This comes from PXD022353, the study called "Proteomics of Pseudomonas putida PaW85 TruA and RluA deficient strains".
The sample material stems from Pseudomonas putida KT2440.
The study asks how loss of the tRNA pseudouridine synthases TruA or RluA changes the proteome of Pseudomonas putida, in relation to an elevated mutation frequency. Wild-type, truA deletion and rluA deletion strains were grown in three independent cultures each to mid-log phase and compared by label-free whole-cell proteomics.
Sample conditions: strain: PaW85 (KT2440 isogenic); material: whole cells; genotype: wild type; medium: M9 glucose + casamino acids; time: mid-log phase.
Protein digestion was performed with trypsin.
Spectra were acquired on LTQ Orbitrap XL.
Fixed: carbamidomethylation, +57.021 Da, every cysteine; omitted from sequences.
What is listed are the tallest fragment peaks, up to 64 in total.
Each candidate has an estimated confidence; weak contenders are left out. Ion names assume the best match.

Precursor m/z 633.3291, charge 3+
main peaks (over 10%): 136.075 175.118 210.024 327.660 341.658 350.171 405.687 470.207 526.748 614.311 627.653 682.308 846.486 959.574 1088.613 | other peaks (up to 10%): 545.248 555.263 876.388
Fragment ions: 175.118 (y1), 341.658 (b6^2+), 405.687 (b7^2+), 470.207 (b8^2+), 526.748 (b9^2+), 545.248 (b5), 555.263 (b10^2+), 627.653 (precursor-NH3^3+), 682.308 (b6), 846.486 (y7), 959.574 (y8), 1088.613 (y9)
Candidates:
1. GREMAHQELGMELLKR (high)
PTMs: none; Theoretical neutral mass: 1896.9662 Da; Protein match: Translation initiation factor IF-3 (infC, Q88K26); Residues: 136-151; Organism: Pseudomonas putida